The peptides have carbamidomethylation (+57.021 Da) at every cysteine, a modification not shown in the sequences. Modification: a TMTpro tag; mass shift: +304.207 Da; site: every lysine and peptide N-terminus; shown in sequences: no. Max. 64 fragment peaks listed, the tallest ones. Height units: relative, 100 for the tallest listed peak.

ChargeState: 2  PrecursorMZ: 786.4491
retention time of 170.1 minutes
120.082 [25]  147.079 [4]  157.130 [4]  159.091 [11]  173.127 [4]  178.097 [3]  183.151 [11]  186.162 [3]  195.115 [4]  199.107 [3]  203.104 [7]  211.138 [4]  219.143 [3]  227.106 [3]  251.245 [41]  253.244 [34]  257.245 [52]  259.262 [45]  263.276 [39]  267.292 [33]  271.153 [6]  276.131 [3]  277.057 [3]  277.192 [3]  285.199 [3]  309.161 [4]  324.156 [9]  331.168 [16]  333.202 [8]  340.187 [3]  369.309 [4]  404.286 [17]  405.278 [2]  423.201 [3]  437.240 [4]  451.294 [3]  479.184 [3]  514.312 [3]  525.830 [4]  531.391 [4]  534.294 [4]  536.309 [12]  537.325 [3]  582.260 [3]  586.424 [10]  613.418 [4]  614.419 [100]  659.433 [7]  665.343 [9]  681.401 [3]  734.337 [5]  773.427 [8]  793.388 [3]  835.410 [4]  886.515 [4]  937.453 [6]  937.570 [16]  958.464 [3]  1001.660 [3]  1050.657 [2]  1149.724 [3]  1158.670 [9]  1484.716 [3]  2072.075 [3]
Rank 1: VPLPPELVEQF (very likely, 95%)
Chemical formula: C69[13C]7H119N13[15N]2O20; Share of listed intensity explained: 31%; Source protein: Nuclear pore complex protein Nup155 (Nup155, A0A8C2N6I4); Location: 88-98; Taxon: Cricetulus griseus; Peptide ends: one end was not made by the enzyme; Stretches of unproven order: P2-L3, P4-E6, E9-F11
Matched peaks: 614.42 b3; 120.08 F immonium; 404.29 b1; 937.57 b6; 536.31 internal PPELV; 586.42 a3; 324.16 internal PPE; 437.24 internal LPPE; 534.29 internal PLPPE; 1149.72 b8; 340.19 internal PEL; 1050.66 b7

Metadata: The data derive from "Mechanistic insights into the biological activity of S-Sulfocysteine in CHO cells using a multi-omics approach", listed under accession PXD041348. The origin of the sample is Cricetulus griseus. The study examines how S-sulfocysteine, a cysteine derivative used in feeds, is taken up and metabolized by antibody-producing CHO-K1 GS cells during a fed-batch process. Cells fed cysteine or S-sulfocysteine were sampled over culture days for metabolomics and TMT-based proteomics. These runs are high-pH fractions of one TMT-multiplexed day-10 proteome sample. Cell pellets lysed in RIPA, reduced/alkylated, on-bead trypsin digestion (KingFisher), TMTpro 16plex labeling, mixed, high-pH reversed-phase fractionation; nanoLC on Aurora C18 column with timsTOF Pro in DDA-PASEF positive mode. The digestion used trypsin. Analysis was carried out on timsTOF Pro.